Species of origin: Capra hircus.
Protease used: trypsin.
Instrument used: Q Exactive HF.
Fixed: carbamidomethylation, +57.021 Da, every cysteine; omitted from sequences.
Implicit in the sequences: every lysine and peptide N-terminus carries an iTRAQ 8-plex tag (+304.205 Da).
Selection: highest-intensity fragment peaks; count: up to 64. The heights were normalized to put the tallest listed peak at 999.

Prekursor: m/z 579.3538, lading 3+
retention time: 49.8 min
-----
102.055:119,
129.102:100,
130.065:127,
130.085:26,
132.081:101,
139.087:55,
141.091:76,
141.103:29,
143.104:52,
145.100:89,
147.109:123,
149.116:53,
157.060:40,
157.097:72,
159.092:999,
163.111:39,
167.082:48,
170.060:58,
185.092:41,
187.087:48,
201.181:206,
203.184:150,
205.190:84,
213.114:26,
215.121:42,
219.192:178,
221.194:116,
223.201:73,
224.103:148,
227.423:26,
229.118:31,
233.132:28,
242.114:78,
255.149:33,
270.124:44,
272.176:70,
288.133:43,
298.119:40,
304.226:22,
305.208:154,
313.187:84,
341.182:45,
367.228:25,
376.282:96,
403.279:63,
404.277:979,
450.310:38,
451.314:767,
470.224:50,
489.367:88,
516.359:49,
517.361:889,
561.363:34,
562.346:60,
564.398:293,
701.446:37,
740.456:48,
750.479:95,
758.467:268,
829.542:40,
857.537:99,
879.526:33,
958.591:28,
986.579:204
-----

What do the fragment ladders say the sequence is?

Since the precursor at m/z 579.3538 has charge 3+, its neutral mass is 1735.040 Da.

y ladder, starting at 19.018 for water plus a proton, read from the C-terminus:
y1 451.314: +432.296 = K(+304.21)
y2 564.398: +113.084 = L/I
y3 750.479: +186.081 = W
y4 879.526: +129.047 = E
Last y ion to MH+: 856.52 = a stretch of undetermined residues

b fragments, read from the N-terminus, starting with one proton (1.007):
b1 404.277: +403.270 = V with the terminal +304.21
b2 517.361: +113.084 = L/I
b4 701.446: +184.085 = tentatively P + S, order unknown
b5 758.467: +57.021 = G
b6 857.537: +99.070 = V
b7 986.579: +129.042 = E
Delta mass, final b ion to full peptide (MH+ minus water): 731.46 = a stretch of undetermined residues

The steps fix VL{184.085}GVEWLK, where a mass stands for residues that they leave open. I and L are not distinguished.

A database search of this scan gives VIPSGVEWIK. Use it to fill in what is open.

184.085: PS, 184.085 by calculation
Calculated mass 1735.049 Da; observed 1735.040 Da.

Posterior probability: 0.99
Interpreted peaks:
y1: 451.314
y2: 564.398
y3: 750.479
y4: 879.526
b1: 404.277
b2: 517.361
b4: 701.446
b5: 758.467
b6: 857.537
b7: 986.579
y3-NH3 2+: 367.228
b5-H2O: 740.456
a1: 376.282
a2: 489.367
a6: 829.542
int. GV-CO: 129.102
int. GV: 157.097
int. PS-H2O: 167.082
int. PS: 185.092
int. PSG-H2O: 224.103
int. VE: 229.118
int. PSG: 242.114
int. PSGV: 341.182
int. PSGVE: 470.224
immonium E: 102.055
immonium W: 159.092